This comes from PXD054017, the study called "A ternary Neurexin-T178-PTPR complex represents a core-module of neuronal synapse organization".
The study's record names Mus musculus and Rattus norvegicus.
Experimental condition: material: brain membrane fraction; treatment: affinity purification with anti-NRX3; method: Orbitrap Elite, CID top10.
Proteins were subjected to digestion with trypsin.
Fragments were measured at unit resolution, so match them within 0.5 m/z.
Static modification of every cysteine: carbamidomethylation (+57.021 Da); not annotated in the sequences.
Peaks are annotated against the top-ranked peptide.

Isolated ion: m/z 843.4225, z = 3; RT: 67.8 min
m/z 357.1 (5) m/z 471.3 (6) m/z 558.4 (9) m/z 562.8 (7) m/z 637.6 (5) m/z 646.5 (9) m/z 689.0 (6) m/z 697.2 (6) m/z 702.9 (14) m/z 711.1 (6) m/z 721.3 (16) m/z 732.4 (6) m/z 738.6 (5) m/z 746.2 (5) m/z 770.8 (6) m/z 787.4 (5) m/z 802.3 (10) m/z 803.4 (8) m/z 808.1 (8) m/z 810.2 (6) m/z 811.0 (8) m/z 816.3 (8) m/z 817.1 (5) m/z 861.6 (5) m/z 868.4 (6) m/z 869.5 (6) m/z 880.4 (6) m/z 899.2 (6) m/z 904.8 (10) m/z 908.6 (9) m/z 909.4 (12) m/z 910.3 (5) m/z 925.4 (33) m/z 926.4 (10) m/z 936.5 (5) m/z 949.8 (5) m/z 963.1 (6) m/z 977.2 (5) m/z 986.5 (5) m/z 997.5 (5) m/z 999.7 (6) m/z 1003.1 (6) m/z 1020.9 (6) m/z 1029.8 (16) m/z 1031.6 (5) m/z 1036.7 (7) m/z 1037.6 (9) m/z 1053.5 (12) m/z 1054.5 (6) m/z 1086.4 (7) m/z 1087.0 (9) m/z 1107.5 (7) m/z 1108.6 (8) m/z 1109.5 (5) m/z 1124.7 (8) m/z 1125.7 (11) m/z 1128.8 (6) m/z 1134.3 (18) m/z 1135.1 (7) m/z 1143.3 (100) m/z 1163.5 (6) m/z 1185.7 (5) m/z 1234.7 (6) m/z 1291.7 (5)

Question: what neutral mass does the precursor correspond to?
2527.246 Da, which is the difference m/z − 1.00728 multiplied by 3.

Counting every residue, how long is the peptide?
Peptide length = 23 residues.

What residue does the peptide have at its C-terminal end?
K (lysine).

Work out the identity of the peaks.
{"471.3": "y_4", "558.4": "y_5 +S", "721.3": "y_6 +Y", "868.4": "y_7 +M(+15.99)", "925.4": "y_8 +G", "1053.5": "y_9 +Q", "1124.7": "y_10 +A", "869.5": "b_8", "1163.5": "b_10 +YM", "1234.7": "b_11 +A", "1291.7": "b_12 +G", "646.5": "b_12 2+", "702.9": "b_13 2+ +L", "802.3": "b_15 2+ +AQ", "904.8": "b_17 2+ +GM(+15.99)", "1029.8": "b_19 2+ +YS", "1143.3": "b_21 2+ +NL", "1107.5": "y_10-NH3", "1134.3": "b_21-H2O 2+", "926.4": "y_8 isotope", "1054.5": "y_9 isotope"}

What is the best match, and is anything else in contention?
1. NLDLKGDLYMAGLAQGM(+15.99)YSNLPK (99%)

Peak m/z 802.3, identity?
At m/z 802.3: b_15 2+, corresponding to the first 15 residues (NLDLKGDLYMAGLAQ), charge 2+.

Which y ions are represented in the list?
y4, y5, y6, y7, y8, y9 and y10.

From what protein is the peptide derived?
Neurexin-3 (Nrxn3, Q6P9K9, Mus musculus), residues 985 to 1007 (shared; other genes: 3).

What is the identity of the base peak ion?
m/z 1143.3 is b_21 2+: the first 21 residues (NLDLKGDLYMAGLAQGMYSNL), charge 2+.